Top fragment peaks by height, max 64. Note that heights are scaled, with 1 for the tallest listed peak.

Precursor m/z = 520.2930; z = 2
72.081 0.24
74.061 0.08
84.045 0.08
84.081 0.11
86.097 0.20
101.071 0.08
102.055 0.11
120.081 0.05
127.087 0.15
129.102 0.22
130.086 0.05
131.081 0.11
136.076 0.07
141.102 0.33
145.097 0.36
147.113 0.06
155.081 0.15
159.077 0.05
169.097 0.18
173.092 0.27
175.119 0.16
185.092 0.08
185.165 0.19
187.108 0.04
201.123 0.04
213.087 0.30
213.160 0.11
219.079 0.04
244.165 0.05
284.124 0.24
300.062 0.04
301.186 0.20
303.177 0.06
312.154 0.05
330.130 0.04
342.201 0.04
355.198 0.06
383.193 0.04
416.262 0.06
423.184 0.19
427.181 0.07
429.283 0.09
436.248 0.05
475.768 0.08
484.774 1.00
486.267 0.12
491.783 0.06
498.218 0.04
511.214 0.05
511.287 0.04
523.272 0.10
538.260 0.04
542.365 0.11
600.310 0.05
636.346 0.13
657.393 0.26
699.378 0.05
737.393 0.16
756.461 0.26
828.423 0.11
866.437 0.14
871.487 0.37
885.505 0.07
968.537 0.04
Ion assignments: 72.081 immonium V | 84.081 immonium K-NH3 | 86.097 immonium L/I | 127.087 internal GP-CO | 129.102 y1-H2O | 130.086 y1-NH3 | 141.102 a2 | 147.113 y1 | 155.081 internal GP | 169.097 b2 | 185.092 internal PD-CO | 213.087 internal PD | 244.165 y2 | 284.124 b3 | 301.186 y3 | 312.154 internal PDV | 330.130 internal DVD | 355.198 a4 | 383.193 b4 | 427.181 internal PDVD | 429.283 y4 | 436.248 y8²⁺ | 475.768 y9-H2O²⁺ | 484.774 y9²⁺ | 498.218 b5 | 511.287 prec-H2O²⁺ | 542.365 y5 | 657.393 y6 | 756.461 y7 | 871.487 y8 | 968.537 y9
Proposed peptide: APDVDIKGPK [confident]
Modified residues: none | Elemental formula: C46H78N12O15 | Calculated mass: 1038.5710 Da | Matched intensity: 61% | Bond coverage: 9 of 9 | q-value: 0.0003 | Protein's organism: Homo sapiens | Measured neutral mass: 1038.571 Da

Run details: The study covers Homo sapiens and Mus musculus. Proteins were subjected to digestion with trypsin. Mass spectrometer: Q Exactive.